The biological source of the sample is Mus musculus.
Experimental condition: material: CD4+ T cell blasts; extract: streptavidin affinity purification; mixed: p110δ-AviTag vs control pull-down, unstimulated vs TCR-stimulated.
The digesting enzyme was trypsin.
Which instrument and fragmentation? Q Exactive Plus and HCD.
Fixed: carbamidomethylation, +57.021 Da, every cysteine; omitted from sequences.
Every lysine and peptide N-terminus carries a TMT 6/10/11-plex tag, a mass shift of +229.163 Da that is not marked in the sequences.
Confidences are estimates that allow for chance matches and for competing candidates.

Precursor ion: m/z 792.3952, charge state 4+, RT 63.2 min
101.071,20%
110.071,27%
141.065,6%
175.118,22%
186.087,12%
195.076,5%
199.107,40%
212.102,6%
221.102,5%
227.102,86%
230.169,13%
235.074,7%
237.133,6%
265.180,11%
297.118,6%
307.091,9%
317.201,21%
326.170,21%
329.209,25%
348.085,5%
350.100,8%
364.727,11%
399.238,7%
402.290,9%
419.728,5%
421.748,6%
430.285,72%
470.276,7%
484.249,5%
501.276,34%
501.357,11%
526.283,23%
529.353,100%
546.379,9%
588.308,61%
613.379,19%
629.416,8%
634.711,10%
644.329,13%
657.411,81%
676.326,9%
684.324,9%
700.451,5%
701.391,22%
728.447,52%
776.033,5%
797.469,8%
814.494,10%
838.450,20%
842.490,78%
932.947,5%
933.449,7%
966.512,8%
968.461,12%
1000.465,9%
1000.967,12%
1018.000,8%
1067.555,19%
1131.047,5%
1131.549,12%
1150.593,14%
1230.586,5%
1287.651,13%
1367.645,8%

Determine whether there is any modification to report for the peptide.
Yes. Modification entry: oxidation on M11 and dioxidation on M17.

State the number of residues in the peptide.
It contains 26 residues.

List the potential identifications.
SLVQANPEVAM(ox)DSIVHM(diox)TQHISPTQR [0.90]

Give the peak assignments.
  175.118 y1 +R
  501.276 y4 +PTQ
  588.308 y5 +S
  701.391 y6 +I
  838.450 y7 +H
  419.728 y7 2+
  966.512 y8 +Q
  1067.555 y9 +T
  1230.586 y10 +M(diox)
  1367.645 y11 +H
  684.324 y11 2+
  1000.465 y17 2+
  317.201 b1 +S
  430.285 b2 +L
  529.353 b3 +V
  657.411 b4 +Q
  728.447 b5 +A
  842.490 b6 +N
  484.249 y4-NH3
  968.461 y17-CH4SO 2+
  402.290 a2
  501.357 a3
  629.416 a4
  700.451 a5
  814.494 a6
  186.087 internal AN
  199.107 internal PT
  212.102 internal NP
  227.102 internal PE
  237.133 internal VH
  326.170 internal PEV
  350.100 internal M(ox)DS
  101.071 Q immonium
  110.071 H immonium
  230.169 intact tag
  1000.967 y17 2+ isotope

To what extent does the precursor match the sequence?
We calculate m/z 792.4010, so the error is -7.3 ppm.

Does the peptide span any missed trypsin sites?
No, none.